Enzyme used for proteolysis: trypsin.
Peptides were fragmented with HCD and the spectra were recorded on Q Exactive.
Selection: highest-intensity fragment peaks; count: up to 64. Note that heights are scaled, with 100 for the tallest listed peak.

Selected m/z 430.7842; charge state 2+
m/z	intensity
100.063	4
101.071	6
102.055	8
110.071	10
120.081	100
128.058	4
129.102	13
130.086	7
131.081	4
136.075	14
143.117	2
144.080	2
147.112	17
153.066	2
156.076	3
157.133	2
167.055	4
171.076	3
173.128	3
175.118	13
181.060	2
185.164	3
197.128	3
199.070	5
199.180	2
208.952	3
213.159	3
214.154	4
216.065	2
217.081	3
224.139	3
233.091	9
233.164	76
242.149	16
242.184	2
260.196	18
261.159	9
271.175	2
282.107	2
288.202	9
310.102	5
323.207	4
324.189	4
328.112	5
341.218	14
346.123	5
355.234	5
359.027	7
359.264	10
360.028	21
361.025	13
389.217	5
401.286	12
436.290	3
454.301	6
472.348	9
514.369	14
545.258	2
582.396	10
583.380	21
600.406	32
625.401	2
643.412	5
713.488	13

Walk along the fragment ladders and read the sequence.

The precursor has m/z 430.7842 and charge 2+, which gives a neutral mass of 859.554 Da.

Beginning at water plus a proton (19.018), read the y ions from the C-terminus:
y1 147.112: +128.094 = K
y2 260.196: +113.084 = L/I
y3 359.264: +99.068 = V
y4 472.348: +113.084 = L/I
y5 600.406: +128.058 = Q
y6 713.488: +113.082 = L/I
Last y ion to whole peptide (MH+): 147.07 = F

Stepping through the b ions from the N-terminus, beginning from a proton (1.007):
b2 261.159: +260.152 = a mass that would fit F + L/I
b3 389.217: +128.058 = Q

The match is the peptide FIQLVLK. Its calculated mass is 859.553 Da. The mass differences alone cannot distinguish L from I.

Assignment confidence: almost certain
Labelled peaks: 101.071: immonium Q, 120.081: immonium F, 129.102: y1-H2O, 130.086: y1-NH3, 147.112: y1, 185.164: LV-CO internal, 213.159: LV internal, 214.154: IQ-CO internal, 233.164: a2, 242.149: IQ internal, 242.184: y2-H2O, 260.196: y2, 261.159: b2, 341.218: QLV internal, 355.234: IQL internal, 359.264: y3, 389.217: b3, 454.301: IQLV internal, 472.348: y4, 583.380: y5-NH3, 600.406: y5, 713.488: y6